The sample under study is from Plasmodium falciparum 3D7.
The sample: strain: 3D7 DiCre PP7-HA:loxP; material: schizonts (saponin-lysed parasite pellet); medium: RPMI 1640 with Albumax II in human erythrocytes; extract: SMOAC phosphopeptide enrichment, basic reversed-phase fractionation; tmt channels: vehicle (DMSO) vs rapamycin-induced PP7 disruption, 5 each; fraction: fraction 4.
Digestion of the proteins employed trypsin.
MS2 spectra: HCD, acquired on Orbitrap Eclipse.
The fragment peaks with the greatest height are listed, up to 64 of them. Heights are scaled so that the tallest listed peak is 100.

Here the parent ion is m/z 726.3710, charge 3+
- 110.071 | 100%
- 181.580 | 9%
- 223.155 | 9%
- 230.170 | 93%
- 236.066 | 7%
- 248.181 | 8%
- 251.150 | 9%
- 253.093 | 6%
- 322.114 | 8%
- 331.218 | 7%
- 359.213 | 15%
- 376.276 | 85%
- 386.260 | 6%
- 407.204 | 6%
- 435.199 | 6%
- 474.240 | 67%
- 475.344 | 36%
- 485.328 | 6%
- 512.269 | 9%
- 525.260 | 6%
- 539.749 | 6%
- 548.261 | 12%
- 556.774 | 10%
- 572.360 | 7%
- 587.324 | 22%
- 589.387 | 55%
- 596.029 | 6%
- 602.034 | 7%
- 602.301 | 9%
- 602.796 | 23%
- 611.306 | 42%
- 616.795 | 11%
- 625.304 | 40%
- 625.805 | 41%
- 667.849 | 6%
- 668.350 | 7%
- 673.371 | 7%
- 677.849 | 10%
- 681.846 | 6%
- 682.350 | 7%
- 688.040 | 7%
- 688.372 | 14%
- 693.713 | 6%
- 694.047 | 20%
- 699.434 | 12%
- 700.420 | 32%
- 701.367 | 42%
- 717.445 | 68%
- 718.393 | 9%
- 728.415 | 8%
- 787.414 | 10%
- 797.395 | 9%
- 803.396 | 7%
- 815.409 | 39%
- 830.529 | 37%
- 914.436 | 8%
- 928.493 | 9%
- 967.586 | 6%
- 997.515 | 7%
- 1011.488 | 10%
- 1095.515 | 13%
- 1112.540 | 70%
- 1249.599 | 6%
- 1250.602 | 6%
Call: [TMT6plex]-EDLNNIS[Phospho]DHLQNVK[TMT6plex]
Reliability: 99%
Modified residues: a TMT 6/10/11-plex tag on the N-terminus, phosphorylation on S7 and a TMT 6/10/11-plex tag on K14; Molecular formula: C84[13C]8H152N23[15N]2O33P; Monoisotopic mass: 2176.0931 Da; Error: -0.9 ppm; Matched intensity: 75%; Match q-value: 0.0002; Protein match: N-alpha-acetyltransferase 15, NatA auxiliary subunit, putative (PF3D7_1244100, Q8I4Y9); Residues: 610-623; Taxon: Plasmodium falciparum
Peak identities:
110.071  H immonium
230.170  tag ion
376.276  y1
1112.540  b8-98
717.445  y4
474.240  b2
589.387  y3
701.367  b4
625.805  y8^2+ M+1
625.304  y8^2+
815.409  b5
830.529  y5
475.344  y2
700.420  y4-17
587.324  b3
359.213  b1
699.434  y4-18
616.795  y8-17^2+
787.414  a5
251.150  HL internal
928.493  b6
223.155  HL-28 internal
797.395  b5-18
331.218  a1
997.515  b7-98
673.371  a4
572.360  y3-17
682.350  y9^2+ M+1
681.846  y9^2+
253.093  DH internal
693.713  precursor-98^3+
967.586  y6